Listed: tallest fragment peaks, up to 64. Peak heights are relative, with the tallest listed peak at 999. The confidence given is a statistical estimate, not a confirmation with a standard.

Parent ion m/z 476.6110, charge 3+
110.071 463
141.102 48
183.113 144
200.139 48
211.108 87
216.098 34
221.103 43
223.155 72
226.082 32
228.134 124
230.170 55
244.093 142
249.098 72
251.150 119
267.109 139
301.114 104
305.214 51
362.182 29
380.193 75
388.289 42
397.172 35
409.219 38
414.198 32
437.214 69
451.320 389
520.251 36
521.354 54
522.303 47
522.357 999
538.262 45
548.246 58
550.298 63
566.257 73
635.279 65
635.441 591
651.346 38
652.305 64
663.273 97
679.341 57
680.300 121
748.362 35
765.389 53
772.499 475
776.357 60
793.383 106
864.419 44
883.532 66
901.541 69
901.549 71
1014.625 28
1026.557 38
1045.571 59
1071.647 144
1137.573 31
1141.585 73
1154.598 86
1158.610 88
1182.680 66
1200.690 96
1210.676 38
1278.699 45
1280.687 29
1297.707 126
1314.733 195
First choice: INEGLEHLAK[TMTpro]
Match confidence: high
Mods: a TMTpro tag on K10
Mass error: +0.5 ppm
Bonds covered: 9 of 9
Residues whose order the peaks leave open: none
Ion assignments: 110.071 [imm H]; 200.139 [a2]; 211.108 [b2-NH3]; 216.098 [int. NE-CO]; 223.155 [int. HL-CO]; 226.082 [int. NE-H2O]; 228.134 [b2]; 244.093 [int. NE]; 249.098 [int. EH-H2O]; 251.150 [int. HL]; 267.109 [int. EH]; 301.114 [int. NEG]; 305.214 [tag ion]; 362.182 [int. LEH-H2O]; 380.193 [int. LEH]; 397.172 [b4-NH3]; 414.198 [b4]; 437.214 [int. GLEH]; 451.320 [y1]; 522.357 [y2]; 635.441 [y3]; 765.389 [a7]; 772.499 [y4]; 776.357 [b7-NH3]; 793.383 [b7]; 883.532 [y5-H2O]; 901.541 [y5]; 1014.625 [y6]; 1071.647 [y7]; 1182.680 [y8-H2O]; 1200.690 [y8]; 1297.707 [y9-NH3]; 1314.733 [y9]

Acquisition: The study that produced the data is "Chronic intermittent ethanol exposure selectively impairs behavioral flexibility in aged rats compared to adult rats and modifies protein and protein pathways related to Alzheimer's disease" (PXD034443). The sample originates from Rattus norvegicus. Sample details: material: hippocampus; time: young adult (8 weeks old at start); tmt mix: ethanol gavage and water gavage rats; fraction: 16. Digested with trypsin. Spectra from Q Exactive HF.